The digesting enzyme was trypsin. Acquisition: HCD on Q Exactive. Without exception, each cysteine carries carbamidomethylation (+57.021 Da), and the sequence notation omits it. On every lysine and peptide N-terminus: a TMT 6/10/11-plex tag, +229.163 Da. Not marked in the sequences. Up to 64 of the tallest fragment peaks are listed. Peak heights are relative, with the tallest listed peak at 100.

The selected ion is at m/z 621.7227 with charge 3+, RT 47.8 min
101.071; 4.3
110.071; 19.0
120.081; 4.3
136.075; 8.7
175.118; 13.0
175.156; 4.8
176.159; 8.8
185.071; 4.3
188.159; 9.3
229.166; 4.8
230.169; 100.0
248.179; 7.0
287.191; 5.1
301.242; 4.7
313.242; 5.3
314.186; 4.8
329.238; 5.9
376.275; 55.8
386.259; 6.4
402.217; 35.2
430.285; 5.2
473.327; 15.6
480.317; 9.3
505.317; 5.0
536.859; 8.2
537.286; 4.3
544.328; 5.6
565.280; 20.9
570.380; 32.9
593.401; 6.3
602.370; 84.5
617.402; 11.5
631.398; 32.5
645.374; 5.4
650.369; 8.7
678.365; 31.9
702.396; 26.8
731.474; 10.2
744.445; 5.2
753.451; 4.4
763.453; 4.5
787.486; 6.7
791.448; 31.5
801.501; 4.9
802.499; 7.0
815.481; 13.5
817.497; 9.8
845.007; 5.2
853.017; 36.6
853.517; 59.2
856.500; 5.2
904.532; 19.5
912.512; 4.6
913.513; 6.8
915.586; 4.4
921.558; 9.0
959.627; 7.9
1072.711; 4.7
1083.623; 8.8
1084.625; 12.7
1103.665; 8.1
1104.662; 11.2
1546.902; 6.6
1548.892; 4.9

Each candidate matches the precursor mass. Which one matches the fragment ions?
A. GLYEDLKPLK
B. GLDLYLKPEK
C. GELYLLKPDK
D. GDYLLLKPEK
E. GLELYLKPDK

Answer D: GDYLLLKPEK.

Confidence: 0.99
Interpreted peaks: imm(Y) 136.08; cleaved tag 230.17; b1 287.19; y1 376.28; b2 402.22; y4^2 480.32; y2 505.32; y5^2 536.86; a3 537.29; b3 565.28; y6^2 593.40; y3 602.37; b7^2 631.40; a4 650.37; b4 678.37; y8^2 731.47; b9^2 744.45; a5 763.45; b5 791.45; b6 904.53; y4 959.63; y5 1072.71